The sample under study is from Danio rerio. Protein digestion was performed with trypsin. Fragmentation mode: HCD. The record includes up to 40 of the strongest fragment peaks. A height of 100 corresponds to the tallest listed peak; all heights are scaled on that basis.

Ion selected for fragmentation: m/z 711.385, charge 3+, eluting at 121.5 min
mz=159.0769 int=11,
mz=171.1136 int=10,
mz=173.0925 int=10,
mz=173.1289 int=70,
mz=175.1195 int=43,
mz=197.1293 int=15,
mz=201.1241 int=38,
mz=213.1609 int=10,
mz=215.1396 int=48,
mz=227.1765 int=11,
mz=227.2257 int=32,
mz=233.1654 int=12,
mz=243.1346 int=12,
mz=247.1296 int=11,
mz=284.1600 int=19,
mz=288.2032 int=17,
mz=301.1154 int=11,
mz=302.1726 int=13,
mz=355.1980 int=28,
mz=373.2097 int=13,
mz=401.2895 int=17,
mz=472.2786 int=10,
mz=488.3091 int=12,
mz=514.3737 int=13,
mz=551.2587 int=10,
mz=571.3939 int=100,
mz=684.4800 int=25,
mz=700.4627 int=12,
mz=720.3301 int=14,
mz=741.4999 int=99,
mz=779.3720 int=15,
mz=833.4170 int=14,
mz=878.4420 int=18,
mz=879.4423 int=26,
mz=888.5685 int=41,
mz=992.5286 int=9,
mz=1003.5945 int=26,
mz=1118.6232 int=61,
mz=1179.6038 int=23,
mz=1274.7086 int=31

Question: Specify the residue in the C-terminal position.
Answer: R (arginine).

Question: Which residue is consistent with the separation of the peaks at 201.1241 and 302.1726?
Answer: The gap equals 101.0485 and corresponds to threonine (T), which has a residue mass of 101.0477.

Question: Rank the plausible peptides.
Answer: SLTAVSNNAGVDDFGLGLLLR - very strong

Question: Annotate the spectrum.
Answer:
171.1136: AV internal
173.0925: TA internal
173.1289: a2+
175.1195: y1+
197.1293: LT-H2O internal
201.1241: b2+
215.1396: LT internal
227.1765: LL internal
284.1600: b3-H2O+
288.2032: y2+
302.1726: b3+
355.1980: b4-H2O+
373.2097: b4+
401.2895: y3+
472.2786: b5+
514.3737: y4+
571.3939: y5+
684.4800: y6+
741.4999: y7+
888.5685: y8+
1003.5945: y9+
1118.6232: y10+
1274.7086: y12+

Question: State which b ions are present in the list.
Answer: b2, b3, b4 and b5.

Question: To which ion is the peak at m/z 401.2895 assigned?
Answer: m/z 401.2895 represents y3+, namely the last 3 residues (LLR), charge 1+.